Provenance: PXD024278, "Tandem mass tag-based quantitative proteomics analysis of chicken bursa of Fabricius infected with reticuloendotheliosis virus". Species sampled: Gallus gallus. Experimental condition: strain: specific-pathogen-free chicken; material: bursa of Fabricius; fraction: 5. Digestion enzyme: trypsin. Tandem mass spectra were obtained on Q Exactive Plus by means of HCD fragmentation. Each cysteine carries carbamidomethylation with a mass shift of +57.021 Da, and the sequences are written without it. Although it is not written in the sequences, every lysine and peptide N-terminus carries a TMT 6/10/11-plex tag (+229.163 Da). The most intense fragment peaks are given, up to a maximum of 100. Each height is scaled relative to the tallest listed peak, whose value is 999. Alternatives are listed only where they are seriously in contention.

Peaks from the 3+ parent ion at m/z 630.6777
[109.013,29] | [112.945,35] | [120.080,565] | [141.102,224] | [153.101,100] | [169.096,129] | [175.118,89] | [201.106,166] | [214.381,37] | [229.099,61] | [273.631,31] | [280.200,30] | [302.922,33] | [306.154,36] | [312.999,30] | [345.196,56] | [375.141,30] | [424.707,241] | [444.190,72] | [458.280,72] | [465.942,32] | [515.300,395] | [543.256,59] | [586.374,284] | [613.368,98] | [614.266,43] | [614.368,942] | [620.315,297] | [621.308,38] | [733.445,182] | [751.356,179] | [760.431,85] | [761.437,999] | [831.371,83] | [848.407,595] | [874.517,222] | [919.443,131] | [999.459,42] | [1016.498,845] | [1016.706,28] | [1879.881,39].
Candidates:
- DLGVFIPAPMSQVMR (99%)
Chemical formula: C82[13C]4H141N20[15N]O22S2
Calculated monoisotopic mass: 1889.0106 Da
Intensity explained: 89%
Bond coverage: 12 of 14
Observed mass: 1889.011 Da
What each peak is: [(175.118, "y(1)"), (306.154, "y(2)"), (620.315, "y(5)"), (751.356, "y(6)"), (848.407, "y(7)"), (424.707, "y(7)++"), (919.443, "y(8)"), (1016.498, "y(9)"), (345.196, "b(1)"), (458.280, "b(2)"), (515.300, "b(3)"), (614.368, "b(4)"), (761.437, "b(5)"), (874.517, "b(6)"), (586.374, "a(4)"), (733.445, "a(5)"), (141.102, "internal PA-CO"), (169.096, "internal PA"), (201.106, "internal PM-CO"), (229.099, "internal PM"), (444.190, "internal PMSQ"), (543.256, "internal PMSQV"), (120.080, "imm. F")]